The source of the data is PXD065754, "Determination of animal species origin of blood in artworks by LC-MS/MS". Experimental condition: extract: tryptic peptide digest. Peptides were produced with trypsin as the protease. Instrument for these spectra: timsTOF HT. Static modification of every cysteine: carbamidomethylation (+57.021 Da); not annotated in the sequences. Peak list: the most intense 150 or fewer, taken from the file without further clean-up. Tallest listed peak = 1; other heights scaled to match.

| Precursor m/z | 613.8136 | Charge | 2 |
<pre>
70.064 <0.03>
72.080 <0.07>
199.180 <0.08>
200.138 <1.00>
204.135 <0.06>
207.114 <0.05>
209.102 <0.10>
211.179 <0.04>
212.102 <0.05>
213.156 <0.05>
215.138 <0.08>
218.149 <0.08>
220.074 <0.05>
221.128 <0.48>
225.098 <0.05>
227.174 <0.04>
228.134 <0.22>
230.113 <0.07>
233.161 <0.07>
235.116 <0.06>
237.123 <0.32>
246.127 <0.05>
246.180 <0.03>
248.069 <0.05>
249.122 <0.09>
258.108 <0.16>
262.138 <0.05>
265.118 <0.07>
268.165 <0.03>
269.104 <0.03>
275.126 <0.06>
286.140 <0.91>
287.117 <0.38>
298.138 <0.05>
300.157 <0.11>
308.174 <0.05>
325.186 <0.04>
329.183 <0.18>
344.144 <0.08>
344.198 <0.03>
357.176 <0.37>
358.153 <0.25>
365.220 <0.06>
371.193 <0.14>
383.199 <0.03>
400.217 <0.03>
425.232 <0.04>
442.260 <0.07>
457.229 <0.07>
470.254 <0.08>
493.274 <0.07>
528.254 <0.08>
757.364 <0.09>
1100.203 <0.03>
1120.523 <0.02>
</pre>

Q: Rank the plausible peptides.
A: VADALTQAVAHM
Estimated probability: 99%
Other possibilities: nothing close

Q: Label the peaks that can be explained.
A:
72.080: V immonium
258.108: internal ADA
269.104: y2-H2O
286.140: b3
287.117: y2
300.157: internal DAL
329.183: a4
357.176: b4
358.153: y3
371.193: internal ADAL
400.217: internal TQAV
457.229: y4
470.254: b5
528.254: y5
757.364: y7